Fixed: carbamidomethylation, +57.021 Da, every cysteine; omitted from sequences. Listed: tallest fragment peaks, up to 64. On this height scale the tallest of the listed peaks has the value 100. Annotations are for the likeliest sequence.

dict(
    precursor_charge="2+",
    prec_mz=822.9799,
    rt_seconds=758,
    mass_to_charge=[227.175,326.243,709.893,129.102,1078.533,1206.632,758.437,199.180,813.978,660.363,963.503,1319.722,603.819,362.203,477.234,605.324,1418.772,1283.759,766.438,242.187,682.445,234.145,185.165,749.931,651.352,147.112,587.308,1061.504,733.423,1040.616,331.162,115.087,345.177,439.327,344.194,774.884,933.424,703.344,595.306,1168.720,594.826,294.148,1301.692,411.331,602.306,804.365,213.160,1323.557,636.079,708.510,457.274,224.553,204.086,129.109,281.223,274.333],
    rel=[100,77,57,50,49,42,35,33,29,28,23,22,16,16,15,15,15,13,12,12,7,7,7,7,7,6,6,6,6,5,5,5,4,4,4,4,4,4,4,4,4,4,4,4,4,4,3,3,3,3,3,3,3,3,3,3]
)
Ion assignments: y1 147.112, y2 234.145, y3 362.203, y4 477.234, y5 605.324, y6 733.423, y8 963.503, y9 1078.533, y10 1206.632, y10²⁺ 603.819, y11 1319.722, y11²⁺ 660.363, y12 1418.772, y12²⁺ 709.893, y13²⁺ 766.438, b2 227.175, b3 326.243, b4 439.327, b6 682.445, b9 1040.616, b10 1168.720, b11 1283.759, b13²⁺ 749.931, y1-H2O 129.102, y3-H2O 344.194, y3-NH3 345.177, y5-H2O 587.308, y9-NH3 1061.504, y10-H2O²⁺ 594.826, y10-NH3²⁺ 595.306, y11-H2O 1301.692, y11-H2O²⁺ 651.352, a2 199.180, a4 411.331, precursor-H2O²⁺ 813.978, internal IV-CO 185.165, internal IV 213.160, internal IK 242.187
ID: IIVIKDTEKKDQSK
Probability correct: 0.99
Could also be: none
PTMs: none
Calculated monoisotopic mass: 1643.9458 Da
Precursor error: -0.3 ppm
Share of listed intensity explained: 88%
Cleavages seen: 12 of 13
Precursor neutral mass: 1643.945 Da
Residues whose order the peaks leave open: T7-E8

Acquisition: Sample: Homo sapiens. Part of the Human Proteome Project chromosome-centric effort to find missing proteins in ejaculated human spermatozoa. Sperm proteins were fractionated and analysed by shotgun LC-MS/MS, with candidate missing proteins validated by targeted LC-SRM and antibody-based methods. Recorded for this sample: material: ejaculated spermatozoa. Ions fragmented via HCD.